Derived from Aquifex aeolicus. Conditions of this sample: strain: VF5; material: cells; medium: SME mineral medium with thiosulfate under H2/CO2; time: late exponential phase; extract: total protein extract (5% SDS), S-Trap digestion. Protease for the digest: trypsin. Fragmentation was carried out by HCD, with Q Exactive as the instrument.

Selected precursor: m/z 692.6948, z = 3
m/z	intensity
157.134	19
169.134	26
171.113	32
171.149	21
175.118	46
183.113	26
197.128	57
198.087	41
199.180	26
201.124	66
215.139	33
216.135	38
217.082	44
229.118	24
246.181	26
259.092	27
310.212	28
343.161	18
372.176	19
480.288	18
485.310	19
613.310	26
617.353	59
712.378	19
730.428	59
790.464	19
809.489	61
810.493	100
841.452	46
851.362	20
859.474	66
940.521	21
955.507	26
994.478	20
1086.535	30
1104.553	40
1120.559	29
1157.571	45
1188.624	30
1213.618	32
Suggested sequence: SKPVIM(ox)ASAAGGMEIEEIVK
Match probability: 0.85
Modified residues: oxidation on M6 | Formula: C89H154N22O30S2 | Precursor mass error: -0.8 ppm | Explained intensity: 34% | Cleavages seen: 6 of 19 | Protein: Succinate--CoA ligase [ADP-forming] subunit beta (sucC, O67546) | Protein's organism: Aquifex aeolicus
Peak labels:
y2: 246.181
y5: 617.353
y6: 730.428
y7: 859.474
y10: 1104.553
b2: 216.135
y7-18: 841.452
y10-18: 1086.535
y11-18: 1157.571
b10-17: 955.507
PVI internal: 310.212
EIE internal: 372.176